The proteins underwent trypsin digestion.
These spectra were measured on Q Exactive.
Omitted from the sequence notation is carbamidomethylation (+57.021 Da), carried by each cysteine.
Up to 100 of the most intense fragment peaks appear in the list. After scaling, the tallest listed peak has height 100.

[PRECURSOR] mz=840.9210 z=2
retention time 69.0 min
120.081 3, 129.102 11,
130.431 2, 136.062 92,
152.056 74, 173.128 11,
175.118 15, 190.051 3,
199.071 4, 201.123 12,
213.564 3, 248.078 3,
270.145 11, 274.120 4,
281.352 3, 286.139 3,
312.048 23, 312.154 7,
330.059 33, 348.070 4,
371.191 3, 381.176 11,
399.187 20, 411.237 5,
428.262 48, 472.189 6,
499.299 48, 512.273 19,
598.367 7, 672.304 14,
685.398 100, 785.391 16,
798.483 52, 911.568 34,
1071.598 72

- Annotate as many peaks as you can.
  {"175.118": "y1", "428.262": "y4", "499.299": "y5", "598.367": "y6", "685.398": "y7", "798.483": "y8", "911.568": "y9", "1071.598": "y10", "201.123": "b2", "411.237": "y4-NH3", "270.145": "b3-H3PO4", "399.187": "b4-H3PO4", "512.273": "b5-H3PO4", "672.304": "b6-H3PO4", "785.391": "b7-H3PO4", "173.128": "a2", "274.120": "internal-LC"}

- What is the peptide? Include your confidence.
  SLS(+79.97)ELCLISVAPGVR
Confidence: 95%

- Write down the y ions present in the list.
  y1, y4, y5, y6, y7, y8, y9 and y10.